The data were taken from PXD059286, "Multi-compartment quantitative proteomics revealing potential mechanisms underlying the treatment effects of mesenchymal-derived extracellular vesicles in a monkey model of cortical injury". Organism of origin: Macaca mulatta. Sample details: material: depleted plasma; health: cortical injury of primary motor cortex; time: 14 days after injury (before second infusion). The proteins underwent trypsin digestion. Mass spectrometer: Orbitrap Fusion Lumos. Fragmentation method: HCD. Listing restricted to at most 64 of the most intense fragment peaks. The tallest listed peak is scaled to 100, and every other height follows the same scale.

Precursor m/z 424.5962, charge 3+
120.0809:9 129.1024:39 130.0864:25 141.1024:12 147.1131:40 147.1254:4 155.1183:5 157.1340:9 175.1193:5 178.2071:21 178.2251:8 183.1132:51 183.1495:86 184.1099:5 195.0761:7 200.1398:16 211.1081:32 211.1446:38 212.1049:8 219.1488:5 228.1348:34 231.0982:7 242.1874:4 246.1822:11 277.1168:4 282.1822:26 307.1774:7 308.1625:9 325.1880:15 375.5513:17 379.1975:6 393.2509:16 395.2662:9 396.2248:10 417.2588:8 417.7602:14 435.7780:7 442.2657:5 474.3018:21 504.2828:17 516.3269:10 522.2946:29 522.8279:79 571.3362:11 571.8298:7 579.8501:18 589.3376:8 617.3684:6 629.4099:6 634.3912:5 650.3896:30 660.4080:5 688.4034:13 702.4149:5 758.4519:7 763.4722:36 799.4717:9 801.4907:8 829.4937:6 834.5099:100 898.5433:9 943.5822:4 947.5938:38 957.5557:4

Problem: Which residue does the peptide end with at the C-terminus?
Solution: K, lysine.

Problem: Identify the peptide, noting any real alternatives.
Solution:
1) INPLALKEFVK (99%)

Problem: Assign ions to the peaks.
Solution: 147.11 is y(1); 246.18 is y(2); 393.25 is y(3); 522.29 is y(4); 650.39 is y(5); 763.47 is y(6); 834.51 is y(7); 417.76 is y(7)++; 947.59 is y(8); 474.30 is y(8)++; 522.83 is y(9)++; 579.85 is y(10)++; 228.13 is b(2); 325.19 is b(3); 129.10 is y(1)-H2O; 130.09 is y(1)-NH3; 504.28 is y(4)-H2O; 571.34 is y(10)-NH3++; 211.11 is b(2)-NH3; 307.18 is b(3)-H2O; 308.16 is b(3)-NH3; 200.14 is a(2); 183.15 is int. PL-CO; 184.11 is int. NP-CO; 211.14 is int. PL; 212.10 is int. NP; 242.19 is int. LK; 277.12 is int. EF; 282.18 is int. PLA; 395.27 is int. PLAL; 396.22 is int. NPLA; 442.27 is int. ALKE; 120.08 is imm. F

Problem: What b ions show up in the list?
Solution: b2 and b3.